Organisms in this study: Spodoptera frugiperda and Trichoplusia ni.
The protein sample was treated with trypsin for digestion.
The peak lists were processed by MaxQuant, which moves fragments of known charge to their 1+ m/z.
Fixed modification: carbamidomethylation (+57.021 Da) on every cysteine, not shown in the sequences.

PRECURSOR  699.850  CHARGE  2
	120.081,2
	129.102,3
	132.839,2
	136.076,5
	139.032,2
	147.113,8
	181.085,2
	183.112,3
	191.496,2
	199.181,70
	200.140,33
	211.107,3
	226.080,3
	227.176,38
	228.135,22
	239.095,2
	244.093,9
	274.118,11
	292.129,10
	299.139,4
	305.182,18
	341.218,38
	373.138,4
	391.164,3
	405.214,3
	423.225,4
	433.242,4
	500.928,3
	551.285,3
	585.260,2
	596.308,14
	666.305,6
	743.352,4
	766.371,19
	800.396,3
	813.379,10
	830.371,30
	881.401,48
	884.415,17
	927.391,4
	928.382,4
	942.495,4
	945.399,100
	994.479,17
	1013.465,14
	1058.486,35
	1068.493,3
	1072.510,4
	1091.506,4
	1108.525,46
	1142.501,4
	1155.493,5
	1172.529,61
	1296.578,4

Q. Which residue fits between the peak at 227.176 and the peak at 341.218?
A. The interval measures 114.042 and matches asparagine (N), residue mass 114.043.

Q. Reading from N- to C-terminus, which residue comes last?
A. Lysine (K)

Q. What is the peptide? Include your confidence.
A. LLNIDSM[Oxidation]YQSAK
Estimated confidence: 0.99

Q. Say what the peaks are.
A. 147.113 [y1+] | 305.182 [y3+] | 433.242 [y4+] | 596.308 [y5+] | 830.371 [y7+] | 945.399 [y8+] | 1058.486 [y9+] | 1172.529 [y10+] | 227.176 [b2+] | 341.218 [b3+] | 129.102 [y1-H2O+] | 200.140 [y2-H2O+] | 766.371 [y7-CH4SO+] | 881.401 [y8-CH4SO+] | 927.391 [y8-H2O+] | 928.382 [y8-NH3+] | 1108.525 [y10-CH4SO+] | 1155.493 [y10-NH3+] | 199.181 [a2+] | 228.135 [internal LN] | 292.129 [internal YQ] | 136.076 [imm(Y)]